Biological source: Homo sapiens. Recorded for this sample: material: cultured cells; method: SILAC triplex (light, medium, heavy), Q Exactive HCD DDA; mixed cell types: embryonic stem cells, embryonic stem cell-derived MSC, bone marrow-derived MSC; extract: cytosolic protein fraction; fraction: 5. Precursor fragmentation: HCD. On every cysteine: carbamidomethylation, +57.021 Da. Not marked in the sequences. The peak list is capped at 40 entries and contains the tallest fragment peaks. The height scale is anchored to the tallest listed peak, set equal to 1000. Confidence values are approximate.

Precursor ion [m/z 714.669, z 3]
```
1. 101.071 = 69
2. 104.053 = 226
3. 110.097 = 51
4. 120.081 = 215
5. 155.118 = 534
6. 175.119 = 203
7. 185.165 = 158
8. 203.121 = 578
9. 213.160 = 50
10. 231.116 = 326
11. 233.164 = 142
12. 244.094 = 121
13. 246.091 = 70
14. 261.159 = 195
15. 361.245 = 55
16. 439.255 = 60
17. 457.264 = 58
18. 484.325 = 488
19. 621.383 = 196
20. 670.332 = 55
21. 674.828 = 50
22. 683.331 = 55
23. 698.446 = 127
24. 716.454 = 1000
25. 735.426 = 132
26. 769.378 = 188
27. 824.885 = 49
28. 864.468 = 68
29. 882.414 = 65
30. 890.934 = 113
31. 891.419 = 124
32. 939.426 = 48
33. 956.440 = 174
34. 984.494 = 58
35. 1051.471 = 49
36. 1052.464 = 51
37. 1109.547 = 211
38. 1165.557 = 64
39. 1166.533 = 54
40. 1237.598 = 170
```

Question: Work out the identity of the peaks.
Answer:
| m/z | ion |
|---|---|
| 175.12 | y(1) +R |
| 484.33 | y(4) +PVI |
| 621.38 | y(5) +H |
| 735.43 | y(6) +N |
| 864.47 | y(7) +E |
| 1109.55 | y(9) +NM |
| 1237.60 | y(10) +Q |
| 683.33 | y(11)^2 +Q |
| 769.38 | y(13)^2 +TA |
| 890.93 | y(15)^2 +NE |
| 956.44 | y(16)^2 +M |
| 231.12 | b(2) +VM |
| 674.83 | y(11)-NH3^2 |
| 824.89 | y(14)-H2O^2 |
| 882.41 | y(15)-NH3^2 |
| 203.12 | a(2) |
| 185.17 | internal-VI-CO |
| 213.16 | internal-VI |
| 244.09 | internal-NE |
| 246.09 | internal-MN |
| 101.07 | immonium Q |
| 104.05 | immonium M |

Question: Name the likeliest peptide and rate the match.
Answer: VMMNETAQQNMENHPVIR [secure, 99%]

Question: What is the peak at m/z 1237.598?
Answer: The signal at m/z 1237.598 is annotated y(10): the last 10 residues (QNMENHPVIR), charge 1+.

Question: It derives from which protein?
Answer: Cleavage stimulation factor subunit 1 (CSTF1, Q05048), residues 150 to 167.

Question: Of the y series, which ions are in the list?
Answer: y1, y4, y5, y6, y7, y9, y10, y11, y13, y15 and y16.